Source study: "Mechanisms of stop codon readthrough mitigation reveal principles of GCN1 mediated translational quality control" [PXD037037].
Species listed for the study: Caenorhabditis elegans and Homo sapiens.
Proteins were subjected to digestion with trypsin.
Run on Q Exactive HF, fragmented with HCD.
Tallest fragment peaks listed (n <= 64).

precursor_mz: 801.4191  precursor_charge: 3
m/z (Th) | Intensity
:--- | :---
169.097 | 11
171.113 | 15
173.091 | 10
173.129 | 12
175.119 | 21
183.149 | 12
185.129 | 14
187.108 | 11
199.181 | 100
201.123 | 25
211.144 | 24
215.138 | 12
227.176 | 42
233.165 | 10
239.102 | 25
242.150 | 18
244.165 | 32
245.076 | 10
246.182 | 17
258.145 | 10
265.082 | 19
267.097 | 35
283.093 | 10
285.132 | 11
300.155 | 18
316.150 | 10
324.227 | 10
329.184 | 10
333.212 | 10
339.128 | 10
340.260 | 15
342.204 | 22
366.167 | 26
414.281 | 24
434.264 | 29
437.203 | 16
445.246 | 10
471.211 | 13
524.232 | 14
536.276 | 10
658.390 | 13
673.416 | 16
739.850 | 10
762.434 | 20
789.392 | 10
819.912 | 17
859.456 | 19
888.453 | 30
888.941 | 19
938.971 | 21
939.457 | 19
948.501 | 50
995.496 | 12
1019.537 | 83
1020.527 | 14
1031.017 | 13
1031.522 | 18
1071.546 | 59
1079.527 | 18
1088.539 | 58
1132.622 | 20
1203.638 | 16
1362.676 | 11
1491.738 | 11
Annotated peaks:
m/z 199.181: a2
m/z 227.176: b2
m/z 246.182: y2
m/z 300.155: int. IDA
m/z 342.204: b3
m/z 536.276: y9^2
m/z 819.912: y13^2
m/z 859.456: y7
m/z 888.453: y14^2
m/z 938.971: y15^2
m/z 995.496: y16^2
m/z 1031.017: y17^2
m/z 1031.522: y17^2+i
m/z 1071.546: y9
m/z 1079.527: y18-18^2
m/z 1088.539: y18^2
m/z 1362.676: y11
m/z 1491.738: y12
Ranking:
  LIDALTHFEYKPDQAREEVK (0.99)
Modifications: none; Error: +3.2 ppm; Share of listed intensity explained: 37%; Bond coverage: 11 of 19; Protein match: U3 small nucleolar ribonucleoprotein protein MPP10 (CELE_Y75B8A.7, Q9XW58); Protein positions: 487-506; Organism: Caenorhabditis elegans; Residues the ladder does not order: Y10-K11, P12-D13, Q14-E18, V19-K20